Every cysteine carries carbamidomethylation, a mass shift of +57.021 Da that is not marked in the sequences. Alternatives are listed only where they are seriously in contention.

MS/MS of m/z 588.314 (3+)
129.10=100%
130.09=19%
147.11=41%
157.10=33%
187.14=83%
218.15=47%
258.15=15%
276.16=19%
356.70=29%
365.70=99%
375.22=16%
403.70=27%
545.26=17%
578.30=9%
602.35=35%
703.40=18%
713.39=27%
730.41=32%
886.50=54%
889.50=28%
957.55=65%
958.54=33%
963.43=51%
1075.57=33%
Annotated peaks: 147.11 [y1+ +K], 276.16 [y2+ +E], 375.22 [y3+ +V], 602.35 [y6+ +GGI], 730.41 [y7+ +Q], 365.70 [y7++], 886.50 [y9+ +GV], 957.55 [y10+ +A], 578.30 [b5+], 403.70 [b7++ +PM], 129.10 [y1-H2O+], 130.09 [y1-NH3+], 258.15 [y2-H2O+], 713.39 [y7-NH3+], 356.70 [y7-H2O++], 157.10 [int. GV]
Proposed peptide: HTKPNPMAGVQGGIVEK 99%
PTMs: none
Calculated mass: 1761.9196 Da
Explained intensity: 67%
Bonds covered: 8 of 16
Source protein: Large ribosomal subunit protein uL24 (rplX, Q88QM4)
Position in protein: 44-60
Species: Pseudomonas putida
Observed mass: 1761.920 Da
Residues whose order the peaks leave open: H1-N5, P6-M7, G9-V10, G12-I14

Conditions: This sample is of Pseudomonas putida KT2440 origin. Proteins were proteolysed with trypsin. MS used: LTQ Orbitrap XL.